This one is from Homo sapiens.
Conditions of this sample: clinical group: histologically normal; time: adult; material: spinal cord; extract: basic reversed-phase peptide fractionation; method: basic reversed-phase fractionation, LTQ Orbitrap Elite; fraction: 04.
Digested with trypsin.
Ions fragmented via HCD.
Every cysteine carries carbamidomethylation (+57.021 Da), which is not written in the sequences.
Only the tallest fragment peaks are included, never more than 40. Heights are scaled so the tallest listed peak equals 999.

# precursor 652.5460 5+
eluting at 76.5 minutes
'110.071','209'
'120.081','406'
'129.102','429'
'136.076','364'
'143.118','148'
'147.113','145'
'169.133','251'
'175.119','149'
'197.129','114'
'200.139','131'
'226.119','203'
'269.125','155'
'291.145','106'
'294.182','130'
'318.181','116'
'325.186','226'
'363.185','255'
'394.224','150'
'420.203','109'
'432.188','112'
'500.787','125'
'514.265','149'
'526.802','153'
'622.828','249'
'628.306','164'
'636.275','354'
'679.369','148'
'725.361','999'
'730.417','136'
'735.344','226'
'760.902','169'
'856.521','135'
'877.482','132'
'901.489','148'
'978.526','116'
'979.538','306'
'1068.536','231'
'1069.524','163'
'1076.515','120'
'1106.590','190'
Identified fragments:
147.113  y1
294.182  y2
514.265  y4
628.306  y5
725.361  y6
363.185  y6++
1068.536  y9
979.538  b9
622.828  b11++
679.369  b12++
760.902  b13++
129.102  y1-H2O
269.125  int PNG
432.188  int PNGY
110.071  imm(H)
120.081  imm(F)
136.076  imm(Y)
Ranked matches:
- M(ox)PPRVPTAIHQLYLDSNKIETIPNGYFK 90%
Mods: oxidation on M1 | Calculated monoisotopic mass: 3257.6907 Da | Cleavages seen: 10 of 27 | From protein: Prolargin (PRELP, P51888) | Neutral mass: 3257.694 Da | Residues the ladder does not order: M1-I9, H10-Q11, L14-I19, E20-I22, G25-Y26
Likely also present: PVQTFSNLQIR (2+, m/z 651.86): y1 175.119, b2 197.129, b3 325.186, y6 730.417, y7 877.482, y9 1106.590